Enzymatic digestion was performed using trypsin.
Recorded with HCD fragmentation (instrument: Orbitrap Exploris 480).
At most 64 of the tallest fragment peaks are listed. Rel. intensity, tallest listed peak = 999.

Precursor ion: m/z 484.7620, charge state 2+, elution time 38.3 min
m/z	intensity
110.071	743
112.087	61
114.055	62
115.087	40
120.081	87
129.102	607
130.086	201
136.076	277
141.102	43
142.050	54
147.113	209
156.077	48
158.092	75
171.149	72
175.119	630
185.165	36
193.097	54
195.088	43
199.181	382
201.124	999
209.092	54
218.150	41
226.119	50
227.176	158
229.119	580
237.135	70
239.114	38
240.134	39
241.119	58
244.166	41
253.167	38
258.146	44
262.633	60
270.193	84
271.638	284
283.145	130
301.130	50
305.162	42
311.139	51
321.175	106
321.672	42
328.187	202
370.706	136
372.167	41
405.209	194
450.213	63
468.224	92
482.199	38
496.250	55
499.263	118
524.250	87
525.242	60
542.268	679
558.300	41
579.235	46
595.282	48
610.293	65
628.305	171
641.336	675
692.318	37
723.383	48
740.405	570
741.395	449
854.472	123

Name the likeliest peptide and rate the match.
DIVVHTER (prob. 0.98)

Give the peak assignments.
175.119  y1
405.209  y3
542.268  y4
271.638  y4 2+
641.336  y5
321.175  y5 2+
740.405  y6
370.706  y6 2+
229.119  b2
328.187  b3
158.092  y1-NH3
525.242  y4-NH3
262.633  y4-H2O 2+
723.383  y6-NH3
201.124  a2
237.135  internal VH
239.114  internal HT
110.071  imm. H
112.087  imm. R-NH3

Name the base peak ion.
You are looking at a2 at m/z 201.124, which corresponds to the first 2 residues (DI), charge 1+, minus CO.

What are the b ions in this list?
b2 and b3.

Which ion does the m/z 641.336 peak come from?
mz=641.336; ion=y5; description=the last 5 residues (VHTER), charge 1+

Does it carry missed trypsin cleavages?
No, none.